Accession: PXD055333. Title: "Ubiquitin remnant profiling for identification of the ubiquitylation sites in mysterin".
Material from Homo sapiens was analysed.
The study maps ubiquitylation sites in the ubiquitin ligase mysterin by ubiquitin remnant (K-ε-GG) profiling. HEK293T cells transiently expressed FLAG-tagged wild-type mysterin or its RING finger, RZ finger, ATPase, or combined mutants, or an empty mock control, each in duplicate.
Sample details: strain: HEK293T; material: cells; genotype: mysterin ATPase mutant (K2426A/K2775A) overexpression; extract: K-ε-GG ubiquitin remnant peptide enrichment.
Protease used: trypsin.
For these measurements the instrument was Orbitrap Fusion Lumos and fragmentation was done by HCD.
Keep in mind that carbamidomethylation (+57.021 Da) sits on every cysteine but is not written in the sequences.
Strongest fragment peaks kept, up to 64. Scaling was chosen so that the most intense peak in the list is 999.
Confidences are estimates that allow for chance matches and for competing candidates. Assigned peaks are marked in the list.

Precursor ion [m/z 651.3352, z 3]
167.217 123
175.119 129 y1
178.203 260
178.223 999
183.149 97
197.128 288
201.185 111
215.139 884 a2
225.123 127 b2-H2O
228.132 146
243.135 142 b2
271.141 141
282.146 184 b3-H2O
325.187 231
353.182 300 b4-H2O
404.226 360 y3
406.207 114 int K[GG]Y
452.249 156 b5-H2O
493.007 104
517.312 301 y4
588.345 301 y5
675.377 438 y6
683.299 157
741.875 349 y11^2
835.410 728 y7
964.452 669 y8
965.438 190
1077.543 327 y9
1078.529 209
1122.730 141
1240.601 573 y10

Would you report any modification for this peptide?
Yes, modified as follows: a diglycine remnant of ubiquitin on K6.

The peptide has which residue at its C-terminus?
Arginine (R).

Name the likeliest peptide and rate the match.
EIGAVK[GG]YLECSALTQR
Certainty: very high

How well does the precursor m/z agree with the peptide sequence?
Calculation gives m/z 651.3350, hence an error of +0.2 ppm.

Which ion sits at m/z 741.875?
It is y11^2 at m/z 741.875: the last 11 residues (KYLECSALTQR), charge 2+.

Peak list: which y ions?
y1, y3, y4, y5, y6, y7, y8, y9, y10 and y11.

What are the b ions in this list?
b2.